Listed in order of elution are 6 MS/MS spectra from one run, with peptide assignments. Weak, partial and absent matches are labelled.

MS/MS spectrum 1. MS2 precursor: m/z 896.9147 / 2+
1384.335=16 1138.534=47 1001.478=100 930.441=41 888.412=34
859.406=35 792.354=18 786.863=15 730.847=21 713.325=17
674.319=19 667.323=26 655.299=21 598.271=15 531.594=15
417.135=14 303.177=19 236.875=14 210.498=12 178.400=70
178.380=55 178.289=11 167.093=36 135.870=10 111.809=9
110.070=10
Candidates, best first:
1) FGQGAH(cam)HAAGQAGNEAGR (confidence 0.30)
2) (cam)-FGQGAHHAAGQAGNEAGR (confidence 0.05)
3) something else (confidence 0.65)
These differ only in where the modification sits.
Fragment annotation (first sequence):
303.177,y3 +AGR
674.319,y7
859.406,y9 +GQ
930.441,y10 +A
1001.478,y11 +A
1138.534,y12 +H
730.847,y15 2+ +GAH(cam)
655.299,b6
792.354,b7 +H
888.412,precursor-NH3 2+
110.070,H immonium

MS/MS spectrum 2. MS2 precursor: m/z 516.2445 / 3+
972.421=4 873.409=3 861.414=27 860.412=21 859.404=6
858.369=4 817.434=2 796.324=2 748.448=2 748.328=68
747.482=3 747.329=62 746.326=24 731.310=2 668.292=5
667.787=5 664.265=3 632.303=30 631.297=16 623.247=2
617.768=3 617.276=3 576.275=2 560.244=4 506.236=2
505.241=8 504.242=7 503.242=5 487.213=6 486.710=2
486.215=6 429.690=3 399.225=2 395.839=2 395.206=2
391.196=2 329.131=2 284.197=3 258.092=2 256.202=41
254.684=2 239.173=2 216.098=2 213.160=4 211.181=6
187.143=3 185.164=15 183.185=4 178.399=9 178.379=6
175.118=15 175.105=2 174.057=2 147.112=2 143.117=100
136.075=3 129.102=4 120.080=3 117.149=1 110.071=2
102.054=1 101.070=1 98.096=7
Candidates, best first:
1) VITNFNSAH(cam)DTDR (confidence 0.30)
2) VITNFNSAHD(cam)TDR (confidence 0.05)
3) something else (confidence 0.65)
These differ only in where the modification sits.
Fragment annotation (first sequence):
175.118,y1 +R
391.196,y3 +TD
858.369,y7
429.690,y7 2+
972.421,y8 +N
486.710,y8 2+
560.244,y9 2+ +F
617.276,y10 2+ +N
667.787,y11 2+ +T
213.160,b2 +VI
185.164,a2
110.071,H immonium
120.080,F immonium
668.292,y11 2+ isotope

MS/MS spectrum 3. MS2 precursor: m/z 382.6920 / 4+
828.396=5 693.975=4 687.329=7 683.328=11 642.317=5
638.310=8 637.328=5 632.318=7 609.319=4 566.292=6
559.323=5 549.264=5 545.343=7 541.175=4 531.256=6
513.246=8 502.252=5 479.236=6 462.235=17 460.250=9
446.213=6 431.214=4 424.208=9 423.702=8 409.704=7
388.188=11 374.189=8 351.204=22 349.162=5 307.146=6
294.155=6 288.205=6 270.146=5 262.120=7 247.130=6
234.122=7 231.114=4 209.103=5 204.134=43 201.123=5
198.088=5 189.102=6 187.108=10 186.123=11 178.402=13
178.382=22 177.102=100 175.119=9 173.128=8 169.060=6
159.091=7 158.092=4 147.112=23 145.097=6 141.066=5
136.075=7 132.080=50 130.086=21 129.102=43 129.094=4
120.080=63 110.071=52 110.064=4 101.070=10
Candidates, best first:
1) (cam)-FGQGVHHAASQFGK (confidence 0.65)
2) FGQGVH(cam)HAASQFGK (confidence 0.05)
3) something else (confidence 0.30)
These differ only in where the modification sits.
Fragment annotation (first sequence):
147.112,y1 +K
204.134,y2 +G
351.204,y3 +F
566.292,y5 +SQ
637.328,y6 +A
262.120,b2 +(cam)-FG
683.328,b6
446.213,b8 2+ +HA
129.102,y1-H2O
130.086,y1-NH3
186.123,y2-H2O
187.108,y2-NH3
462.235,y4-NH3
549.264,y5-NH3
828.396,y8-NH3
177.102,a1
234.122,a2
209.103,int HA
294.155,int GVH
431.214,int GVHH
101.070,Q immonium
110.071,H immonium
120.080,F immonium

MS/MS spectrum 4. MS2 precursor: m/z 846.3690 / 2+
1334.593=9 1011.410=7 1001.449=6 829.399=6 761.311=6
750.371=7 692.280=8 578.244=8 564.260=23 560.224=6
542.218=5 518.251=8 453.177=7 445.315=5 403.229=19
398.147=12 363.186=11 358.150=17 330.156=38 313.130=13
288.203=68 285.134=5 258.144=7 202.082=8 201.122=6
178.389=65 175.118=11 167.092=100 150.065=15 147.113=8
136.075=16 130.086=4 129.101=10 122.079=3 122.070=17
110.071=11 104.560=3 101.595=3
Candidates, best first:
1) (cam)-HYGYNSYSVSNSEK (confidence 0.50)
2) H(cam)YGYNSYSVSNSEK (confidence 0.25)
3) something else (confidence 0.25)
These differ only in where the modification sits.
Fragment annotation (first sequence):
147.113,y1 +K
363.186,y3 +SE
564.260,y5 +SN
750.371,y7 +SV
1334.593,y12
358.150,b2 +(cam)-HY
578.244,b4 +GY
692.280,b5 +N
129.101,y1-H2O
130.086,y1-NH3
258.144,y2-H2O
560.224,b4-H2O
761.311,b6-H2O
1011.410,b8-H2O
167.092,a1
330.156,a2
202.082,int NS
110.071,H immonium
136.075,Y immonium

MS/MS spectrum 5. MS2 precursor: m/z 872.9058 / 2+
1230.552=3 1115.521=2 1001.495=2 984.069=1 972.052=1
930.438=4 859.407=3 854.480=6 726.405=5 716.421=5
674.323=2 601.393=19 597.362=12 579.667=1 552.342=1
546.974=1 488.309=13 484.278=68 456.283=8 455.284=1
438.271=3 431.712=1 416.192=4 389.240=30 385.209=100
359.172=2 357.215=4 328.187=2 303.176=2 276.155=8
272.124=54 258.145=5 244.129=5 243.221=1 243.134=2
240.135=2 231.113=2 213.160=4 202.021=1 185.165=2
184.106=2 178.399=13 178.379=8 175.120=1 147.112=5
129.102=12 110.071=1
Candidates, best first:
1) (+26)-FGQGVDNAAGQAGNEAGR (confidence 0.40)
2) something else (confidence 0.60)
Fragment annotation:
175.120,y1 +R
303.176,y3 +AG
674.323,y7
859.407,y9 +GQ
930.438,y10 +A
1115.521,y12 +NA
1230.552,y13 +D
231.113,b2 +(+26)-FG
359.172,b3 +Q
416.192,b4 +G

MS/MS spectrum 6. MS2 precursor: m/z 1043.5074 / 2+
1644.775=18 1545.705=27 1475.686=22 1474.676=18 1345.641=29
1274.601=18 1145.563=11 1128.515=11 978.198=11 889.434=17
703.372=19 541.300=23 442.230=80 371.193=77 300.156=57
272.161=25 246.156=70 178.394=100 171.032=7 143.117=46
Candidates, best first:
1) (cam)-LEAAVAEAEQQGEAALSDAR (confidence 0.70)
2) something else (confidence 0.30)
Fragment annotation:
246.156,y2 +AR
703.372,y7
889.434,y9 +GE
1145.563,y11 +QQ
1274.601,y12 +E
1345.641,y13 +A
1474.676,y14 +E
1545.705,y15 +A
1644.775,y16 +V
300.156,b2 +(cam)-LE
371.193,b3 +A
442.230,b4 +A
541.300,b5 +V
1128.515,y11-NH3
143.117,a1
272.161,a2
1475.686,y14 isotope

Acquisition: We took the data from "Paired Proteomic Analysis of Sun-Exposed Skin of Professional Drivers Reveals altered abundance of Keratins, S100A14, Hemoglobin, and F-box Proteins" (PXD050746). organism=Homo sapiens. Paired proteomic study of facial skin from professional drivers, whose one side of the face receives more sun through the vehicle window than the other. Each participant gave one sample from each side of the face; this dataset is the validation cohort of seven bus drivers, compared to an earlier cohort measured on another instrument. Recorded for this sample: material: facial skin (microdermabrasion sample). The protein sample was treated with trypsin for digestion. Instrument and fragmentation method: Orbitrap Fusion Lumos, HCD.